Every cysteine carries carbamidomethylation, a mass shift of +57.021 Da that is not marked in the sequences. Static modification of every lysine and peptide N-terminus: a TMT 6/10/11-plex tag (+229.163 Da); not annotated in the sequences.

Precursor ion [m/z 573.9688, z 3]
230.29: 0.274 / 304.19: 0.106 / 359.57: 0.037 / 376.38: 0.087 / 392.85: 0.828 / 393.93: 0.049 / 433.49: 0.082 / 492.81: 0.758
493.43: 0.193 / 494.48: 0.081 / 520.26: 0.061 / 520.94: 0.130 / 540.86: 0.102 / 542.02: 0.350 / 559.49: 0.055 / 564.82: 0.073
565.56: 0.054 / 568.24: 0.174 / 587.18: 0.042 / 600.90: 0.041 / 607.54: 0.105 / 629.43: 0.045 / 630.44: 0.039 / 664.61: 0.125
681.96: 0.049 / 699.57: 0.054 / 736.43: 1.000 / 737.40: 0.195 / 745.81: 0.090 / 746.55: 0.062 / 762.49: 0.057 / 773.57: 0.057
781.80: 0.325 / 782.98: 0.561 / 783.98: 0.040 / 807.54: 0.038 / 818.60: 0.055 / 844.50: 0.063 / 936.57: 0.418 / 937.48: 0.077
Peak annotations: b3++ 304.19, y1 376.38, y2 433.49, y7++ 492.81, y3 520.26, parent-H2O+++ 568.24, b8++ 600.90, b3 607.54, y10++ 664.61, b4 736.43, b4 M+1 737.40, y5 762.49, b5 807.54
Interpretation: YTIEAENQSGK and a sodium ion in place of a proton (+21.982 Da), position not fixed by the fragments
Confidence: 0.90
Measured neutral mass: 1718.885 Da

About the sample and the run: The biological material was derived from Mus musculus. Experimental condition: strain: Diversity Outbred; material: heart; mixed in run: 10 mice of ages 6, 12 and 18 months, both sexes. The digest was prepared with trypsin. Spectra were acquired by CID fragmentation; the instrument was Orbitrap Fusion. The fragment scans are low resolution (about ±0.5 m/z).